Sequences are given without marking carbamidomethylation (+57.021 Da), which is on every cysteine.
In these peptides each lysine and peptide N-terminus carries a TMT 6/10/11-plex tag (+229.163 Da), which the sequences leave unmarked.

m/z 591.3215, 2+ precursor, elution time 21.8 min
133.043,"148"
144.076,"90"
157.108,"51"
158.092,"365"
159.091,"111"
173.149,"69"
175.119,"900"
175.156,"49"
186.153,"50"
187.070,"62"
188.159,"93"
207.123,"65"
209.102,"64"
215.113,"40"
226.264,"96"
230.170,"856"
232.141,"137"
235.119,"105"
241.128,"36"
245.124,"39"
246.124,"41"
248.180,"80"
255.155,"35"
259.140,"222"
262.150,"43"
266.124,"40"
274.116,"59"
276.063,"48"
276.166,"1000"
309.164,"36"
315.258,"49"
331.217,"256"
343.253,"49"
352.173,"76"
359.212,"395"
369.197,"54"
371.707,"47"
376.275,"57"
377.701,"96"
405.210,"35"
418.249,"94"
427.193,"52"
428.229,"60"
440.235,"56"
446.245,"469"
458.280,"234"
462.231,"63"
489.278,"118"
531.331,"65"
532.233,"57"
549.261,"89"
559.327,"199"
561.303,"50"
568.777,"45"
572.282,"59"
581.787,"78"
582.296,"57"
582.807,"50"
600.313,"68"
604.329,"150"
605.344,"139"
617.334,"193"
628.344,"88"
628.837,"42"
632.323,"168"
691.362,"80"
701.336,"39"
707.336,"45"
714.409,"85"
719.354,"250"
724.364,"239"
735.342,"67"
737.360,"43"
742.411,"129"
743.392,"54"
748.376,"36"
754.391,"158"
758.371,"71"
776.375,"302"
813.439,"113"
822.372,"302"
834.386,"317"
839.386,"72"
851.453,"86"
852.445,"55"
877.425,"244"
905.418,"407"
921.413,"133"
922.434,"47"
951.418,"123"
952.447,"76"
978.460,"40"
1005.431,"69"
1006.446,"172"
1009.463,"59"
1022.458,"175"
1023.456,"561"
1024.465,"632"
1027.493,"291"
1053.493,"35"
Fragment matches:
175.119  y(1) +R
232.141  y(2) +G
369.197  y(3) +H
440.235  y(4) +A
724.364  y(6) +FH
839.386  y(7) +D
343.253  b(1) +L
458.280  b(2) +D
605.344  b(3) +F
742.411  b(4) +H
371.707  b(4)²⁺
813.439  b(5) +A
157.108  y(1)-H2O
158.092  y(1)-NH3
215.113  y(2)-NH3
352.173  y(3)-NH3
707.336  y(6)-NH3
822.372  y(7)-NH3
315.258  a(1)
714.409  a(4)
582.807  precursor-NH3²⁺
266.124  internal AHG
230.170  intact tag
Best match: LDFHAHGR
Est. probability: 0.99
Molecular formula: C50[13C]4H81N16[15N]O13
Calculated monoisotopic mass: 1180.6304 Da
Precursor error: -1.7 ppm

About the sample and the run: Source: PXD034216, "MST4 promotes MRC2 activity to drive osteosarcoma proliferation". The biological material was derived from Homo sapiens. Experimental condition: strain: SaOS-2; material: osteosarcoma cells; tmt mix: MST4 overexpression and empty vector control, three replicates each. Digested with trypsin. Instrument: Orbitrap Fusion (fragmentation by HCD).